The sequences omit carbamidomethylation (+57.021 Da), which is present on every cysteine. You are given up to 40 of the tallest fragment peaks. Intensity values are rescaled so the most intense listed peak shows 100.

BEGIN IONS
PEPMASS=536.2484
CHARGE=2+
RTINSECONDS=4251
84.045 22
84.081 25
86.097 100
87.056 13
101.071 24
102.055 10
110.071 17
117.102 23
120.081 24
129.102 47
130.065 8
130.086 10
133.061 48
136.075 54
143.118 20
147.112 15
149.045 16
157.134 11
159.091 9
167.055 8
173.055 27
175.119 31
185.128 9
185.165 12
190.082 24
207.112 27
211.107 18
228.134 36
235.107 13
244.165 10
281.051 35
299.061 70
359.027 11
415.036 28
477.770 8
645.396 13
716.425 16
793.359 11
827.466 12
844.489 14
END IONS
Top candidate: RYDAFGTAGN
Est. probability: 0.45
Observed mass: 1070.482 Da
Explained peaks:
- imm. Y, 136.075
- y1, 133.061
- y2-NH3, 173.055
- imm. F, 120.081
- y2, 190.082
- imm. N, 87.056
- b7-H2O, 793.359

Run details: Conditions of this sample: organism: cyanobacterial consortium (Candidatus Phormidium alkaliphilum with heterotrophic bacteria); material: cell pellet; treatment: 13C-bicarbonate (2% 13C); setting: stirred photobioreactor, 16:8 h light:dark. The protease used was trypsin. For these measurements the instrument was Q Exactive and fragmentation was done by HCD.